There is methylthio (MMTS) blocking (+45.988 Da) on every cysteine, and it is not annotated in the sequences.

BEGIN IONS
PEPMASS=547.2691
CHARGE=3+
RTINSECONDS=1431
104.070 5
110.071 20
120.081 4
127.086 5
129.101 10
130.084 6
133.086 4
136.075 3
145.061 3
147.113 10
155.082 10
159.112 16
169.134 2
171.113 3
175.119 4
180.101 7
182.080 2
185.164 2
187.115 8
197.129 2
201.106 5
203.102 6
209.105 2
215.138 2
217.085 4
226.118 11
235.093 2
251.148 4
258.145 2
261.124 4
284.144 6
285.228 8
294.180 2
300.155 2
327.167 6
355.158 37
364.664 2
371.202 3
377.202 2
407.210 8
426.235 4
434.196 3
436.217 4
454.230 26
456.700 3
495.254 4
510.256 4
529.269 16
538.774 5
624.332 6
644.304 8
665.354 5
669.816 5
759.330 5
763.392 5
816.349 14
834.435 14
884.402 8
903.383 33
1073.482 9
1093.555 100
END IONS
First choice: (+26)-AGAEVIGISGDDSASHK, 90%
PTMs: an acetaldehyde adduct on the N-terminus; Calculated mass: 1638.7849 Da; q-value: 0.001; Neutral mass: 1638.785 Da; Stretches of unproven order: A1-G2, S13-A14, S15-H16
Assigned peaks:
110.07: H immonium
127.09: a2+
129.10: y1-H2O+
130.08: y1-NH3+
145.06: internal SG
147.11: y1+
155.08: b2+
171.11: internal IG
226.12: b3+
258.15: internal GIS
300.16: internal AEV
327.17: a4+
355.16: b4+
371.20: y3+
426.24: a5+
436.22: b5-H2O+
454.23: b5+
529.27: y5+
624.33: b7+
644.30: y6+
759.33: y7+
816.35: y8+
903.38: y9+
1073.48: y11+

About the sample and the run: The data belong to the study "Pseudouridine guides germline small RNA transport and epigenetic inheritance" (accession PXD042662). Species: Arabidopsis thaliana. Anti-GFP magnetic bead co-IP from GFP-NHP2 or Col-0 tissue; in-solution trypsin digestion (TCEP, MMTS); Evosep One 88 min gradient on C18 column; Orbitrap Exploris 480, positive mode DDA, HCD. Sample conditions: extract: anti-GFP immunoprecipitation. enzyme=trypsin. Instrument | Orbitrap Exploris 480.